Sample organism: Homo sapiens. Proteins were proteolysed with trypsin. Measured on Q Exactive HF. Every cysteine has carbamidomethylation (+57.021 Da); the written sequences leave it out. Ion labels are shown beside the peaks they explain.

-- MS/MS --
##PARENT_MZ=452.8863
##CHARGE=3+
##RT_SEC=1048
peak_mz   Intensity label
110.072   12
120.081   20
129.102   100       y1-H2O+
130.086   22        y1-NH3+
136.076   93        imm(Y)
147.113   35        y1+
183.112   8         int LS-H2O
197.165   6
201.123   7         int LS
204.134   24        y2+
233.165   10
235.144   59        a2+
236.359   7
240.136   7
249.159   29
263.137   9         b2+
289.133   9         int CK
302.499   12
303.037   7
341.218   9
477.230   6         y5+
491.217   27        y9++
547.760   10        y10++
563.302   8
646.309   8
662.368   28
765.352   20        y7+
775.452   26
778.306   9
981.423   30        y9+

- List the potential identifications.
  {"VYLSECKTGN(+0.98)GK": "high, 95%"}

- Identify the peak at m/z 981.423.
  m/z 981.423 is assigned as y9+, that is, the last 9 residues (SECKTGNGK), charge 1+.

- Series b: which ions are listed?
  b2.

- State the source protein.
  Plasminogen (PLG, P00747), residues 98 to 109.

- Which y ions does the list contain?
  y1, y2, y5, y7, y9 and y10.